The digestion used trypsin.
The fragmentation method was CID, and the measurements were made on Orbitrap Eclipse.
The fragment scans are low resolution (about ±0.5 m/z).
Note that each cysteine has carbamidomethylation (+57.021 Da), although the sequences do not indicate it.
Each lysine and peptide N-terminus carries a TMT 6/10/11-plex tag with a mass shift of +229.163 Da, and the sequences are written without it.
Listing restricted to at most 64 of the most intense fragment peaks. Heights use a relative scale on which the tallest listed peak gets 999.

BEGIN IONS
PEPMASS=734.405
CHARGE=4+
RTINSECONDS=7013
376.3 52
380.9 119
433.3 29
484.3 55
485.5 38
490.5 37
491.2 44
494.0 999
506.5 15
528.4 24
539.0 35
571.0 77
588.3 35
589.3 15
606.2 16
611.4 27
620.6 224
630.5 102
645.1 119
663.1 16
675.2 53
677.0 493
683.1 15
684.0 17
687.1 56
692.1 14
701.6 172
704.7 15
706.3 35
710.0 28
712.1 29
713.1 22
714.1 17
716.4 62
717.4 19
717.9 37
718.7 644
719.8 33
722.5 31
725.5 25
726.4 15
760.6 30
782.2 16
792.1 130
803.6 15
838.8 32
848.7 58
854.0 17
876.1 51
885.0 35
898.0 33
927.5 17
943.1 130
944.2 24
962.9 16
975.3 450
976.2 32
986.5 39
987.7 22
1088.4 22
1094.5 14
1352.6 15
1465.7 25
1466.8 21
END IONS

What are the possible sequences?
M(ox)RDSYIEVLLPLGTDPELRDK, 0.99

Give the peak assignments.
| m/z | ion |
|---|---|
| 376.3 | y1+ |
| 380.9 | y4++ |
| 491.2 | y2+ |
| 494.0 | y6++ |
| 528.4 | y12+++ |
| 620.6 | b8++ |
| 677.0 | b9++ |
| 687.1 | y10++ |
| 760.6 | y4+ |
| 792.1 | y12++ |
| 848.7 | y13++ |
| 898.0 | y14++ |
| 975.3 | b15++ |
| 986.5 | y6+ |
| 987.7 | y6+ 13C |
| 1088.4 | b17++ |
| 1465.7 | b10+ |
| 1466.8 | b10+ 13C |